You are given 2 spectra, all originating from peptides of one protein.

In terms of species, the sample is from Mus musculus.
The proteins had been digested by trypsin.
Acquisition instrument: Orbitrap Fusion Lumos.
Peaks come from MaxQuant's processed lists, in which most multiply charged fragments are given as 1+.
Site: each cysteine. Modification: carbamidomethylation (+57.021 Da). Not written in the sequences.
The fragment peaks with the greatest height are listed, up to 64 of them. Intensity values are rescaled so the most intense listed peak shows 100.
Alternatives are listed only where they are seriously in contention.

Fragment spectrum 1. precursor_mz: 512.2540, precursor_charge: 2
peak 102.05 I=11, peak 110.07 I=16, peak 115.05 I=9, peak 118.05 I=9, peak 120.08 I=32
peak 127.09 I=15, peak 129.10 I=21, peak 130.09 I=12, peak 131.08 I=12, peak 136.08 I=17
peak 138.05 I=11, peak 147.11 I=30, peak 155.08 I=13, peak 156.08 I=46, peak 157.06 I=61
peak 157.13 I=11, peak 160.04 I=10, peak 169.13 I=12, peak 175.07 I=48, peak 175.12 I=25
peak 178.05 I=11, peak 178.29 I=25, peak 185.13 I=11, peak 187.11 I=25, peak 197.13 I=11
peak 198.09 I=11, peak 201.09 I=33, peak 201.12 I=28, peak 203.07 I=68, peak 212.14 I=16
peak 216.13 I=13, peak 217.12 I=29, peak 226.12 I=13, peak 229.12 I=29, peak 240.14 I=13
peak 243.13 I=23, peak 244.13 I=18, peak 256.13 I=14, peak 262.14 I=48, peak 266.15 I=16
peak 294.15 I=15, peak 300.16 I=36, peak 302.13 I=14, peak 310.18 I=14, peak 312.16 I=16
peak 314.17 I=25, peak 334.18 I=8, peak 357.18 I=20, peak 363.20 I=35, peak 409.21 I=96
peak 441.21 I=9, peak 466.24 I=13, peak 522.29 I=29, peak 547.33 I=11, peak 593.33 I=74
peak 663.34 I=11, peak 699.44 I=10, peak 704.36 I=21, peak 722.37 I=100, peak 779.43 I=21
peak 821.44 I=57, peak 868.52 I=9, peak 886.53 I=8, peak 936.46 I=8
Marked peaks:
722.37	y(6)
409.21	y(3)
593.33	y(5)
203.07	b(2)
821.44	y(7)
175.07	a(2)
262.14	y(2)
300.16	internal-VEA
201.09	internal-EA
120.08	imm. F
147.11	y(1)
522.29	y(4)
229.12	internal-VE
201.12	internal-VE-CO
314.17	internal-EAI
704.36	y(6)-H2O
129.10	y(1)-H2O
244.13	y(2)-H2O
302.13	b(3)
130.09	y(1)-NH3
157.13	internal-AI-CO
185.13	internal-AI
102.05	imm. E
936.46	y(8)
Candidate sequences: {"SDVEAIFS(fo)K": "very likely, 90%"}

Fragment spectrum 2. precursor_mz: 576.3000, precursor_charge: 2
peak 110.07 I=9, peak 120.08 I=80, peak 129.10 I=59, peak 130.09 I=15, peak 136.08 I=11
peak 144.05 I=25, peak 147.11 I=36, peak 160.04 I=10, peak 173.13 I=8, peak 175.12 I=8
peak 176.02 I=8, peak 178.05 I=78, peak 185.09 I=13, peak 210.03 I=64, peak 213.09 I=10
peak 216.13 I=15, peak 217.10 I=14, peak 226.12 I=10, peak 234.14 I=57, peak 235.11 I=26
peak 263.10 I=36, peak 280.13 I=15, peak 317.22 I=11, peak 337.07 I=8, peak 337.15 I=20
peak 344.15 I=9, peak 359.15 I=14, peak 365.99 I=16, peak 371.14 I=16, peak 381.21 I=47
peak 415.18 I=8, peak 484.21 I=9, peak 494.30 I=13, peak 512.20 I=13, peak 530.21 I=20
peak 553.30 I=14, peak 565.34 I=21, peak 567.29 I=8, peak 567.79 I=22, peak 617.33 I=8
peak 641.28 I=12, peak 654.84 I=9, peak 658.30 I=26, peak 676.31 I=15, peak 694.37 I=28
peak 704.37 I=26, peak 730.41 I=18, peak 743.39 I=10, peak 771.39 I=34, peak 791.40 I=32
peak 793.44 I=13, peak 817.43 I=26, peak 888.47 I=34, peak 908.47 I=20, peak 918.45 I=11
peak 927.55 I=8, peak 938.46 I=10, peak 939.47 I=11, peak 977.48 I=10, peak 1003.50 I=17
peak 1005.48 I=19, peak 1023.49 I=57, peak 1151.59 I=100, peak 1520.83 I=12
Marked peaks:
1151.59	parent
120.08	imm. F
129.10	y(1)-H2O
234.14	y(2)
1023.49	y(9)
381.21	y(3)
147.11	y(1)
771.39	b(7)
694.37	y(6)
658.30	b(6)
567.79	parent-NH3^2
565.34	y(5)
908.47	y(8)
1005.48	b(9)
130.09	y(1)-NH3
216.13	a(2)
359.15	b(3)
793.44	y(7)
494.30	y(4)
641.28	b(6)-NH3
918.45	b(8)
977.48	a(9)
743.39	a(7)
226.12	b(2)-H2O
415.18	internal-DVEA
567.29	parent-H2O^2
Candidate sequences: {"KS(fo)DVEAIFSK": "very likely, 90%"}

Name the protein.
Heterogeneous nuclear ribonucleoproteins C1/C2 (Hnrnpc, Q9Z204).

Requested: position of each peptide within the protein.
KSDVEAIFSK (30-39), SDVEAIFSK (31-39).

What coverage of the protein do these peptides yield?
3% (10 of 313 residues).